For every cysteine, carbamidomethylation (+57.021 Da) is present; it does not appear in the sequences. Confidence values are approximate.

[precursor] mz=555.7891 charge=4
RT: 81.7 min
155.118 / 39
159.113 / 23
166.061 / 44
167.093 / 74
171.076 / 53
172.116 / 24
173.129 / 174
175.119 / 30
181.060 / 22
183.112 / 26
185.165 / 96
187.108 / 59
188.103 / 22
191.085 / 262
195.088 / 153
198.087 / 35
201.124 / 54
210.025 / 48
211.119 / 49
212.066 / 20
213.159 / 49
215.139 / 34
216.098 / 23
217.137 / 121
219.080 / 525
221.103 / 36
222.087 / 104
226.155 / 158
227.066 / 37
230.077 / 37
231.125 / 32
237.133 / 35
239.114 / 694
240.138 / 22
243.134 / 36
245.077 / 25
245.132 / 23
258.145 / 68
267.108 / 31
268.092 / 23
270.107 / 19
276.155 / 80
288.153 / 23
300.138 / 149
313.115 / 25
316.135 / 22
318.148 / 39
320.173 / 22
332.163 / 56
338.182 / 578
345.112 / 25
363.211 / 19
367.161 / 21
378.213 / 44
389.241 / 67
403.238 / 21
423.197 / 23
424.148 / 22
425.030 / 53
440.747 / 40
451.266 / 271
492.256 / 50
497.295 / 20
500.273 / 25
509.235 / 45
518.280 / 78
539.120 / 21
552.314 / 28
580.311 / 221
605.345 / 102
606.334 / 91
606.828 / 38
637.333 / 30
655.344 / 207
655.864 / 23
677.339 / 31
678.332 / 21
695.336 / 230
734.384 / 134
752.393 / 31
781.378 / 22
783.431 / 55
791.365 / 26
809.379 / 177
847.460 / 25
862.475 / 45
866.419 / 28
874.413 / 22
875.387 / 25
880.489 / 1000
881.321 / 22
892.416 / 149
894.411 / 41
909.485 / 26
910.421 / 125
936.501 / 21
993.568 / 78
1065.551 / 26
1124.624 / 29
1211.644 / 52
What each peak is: y2 +EK 276.155, y3 +L 389.241, y4 +E 518.280, y5 +H 655.344, y6 +K 783.431, y7 +P 880.489, y7++ 440.747, y8 +I 993.568, y8++ 497.295, y9 +M 1124.624, y10 +S 1211.644, y10++ 606.334, y11++ +V 655.864, b2 +TH 239.114, b3 +V 338.182, b4 +L 451.266, b5 +E 580.311, b6 +D 695.336, b7 +N 809.379, b8 +T 910.421, y2-H2O 258.145, y4-H2O 500.273, y5-H2O 637.333, y7-H2O 862.475, b2-H2O 221.103, b3-H2O 320.173, b6-H2O 677.339, b7-H2O 791.365, b8-H2O 892.416, a2 211.119, a5 552.314, a7 781.378, VS-CO internal 159.113, TV-CO internal 173.129, TV-H2O internal 183.112, VL-CO internal 185.165, VS internal 187.108, NT-CO internal 188.103, SM-CO internal 191.085, NT-H2O internal 198.087, TV internal 201.124, VL internal 213.159, LE-CO internal 215.139, NT internal 216.098, MI-CO internal 217.137, SM internal 219.080, PK internal 226.155, ED-H2O internal 227.066, DN internal 230.077, HV internal 237.133, LE internal 243.134, ED internal 245.077, MI internal 245.132, HE internal 267.108, TVS internal 288.153, VSM-H2O internal 300.138, VSM internal 318.148, SMI internal 332.163, PKHE internal 492.256, HELE internal 509.235, PKHEL internal 605.345, PKHELE internal 734.384
Proposed peptide: THVLEDNTVSMIPKHELEK
Conf.: 99%
Modified residues: none
Molecular formula: C96H158N26O32S
Precursor mass error: +0.8 ppm
Bond coverage: 16 of 18
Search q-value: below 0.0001
Taxon: Leishmania tarentolae
Order not shown by the fragments: T1-H2, E18-K19

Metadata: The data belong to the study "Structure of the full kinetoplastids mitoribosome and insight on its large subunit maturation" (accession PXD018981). Species in the dataset: Leishmania tarentolae and Trypanosoma cruzi cruzi. Protease for the digest: trypsin. Acquired on Q Exactive.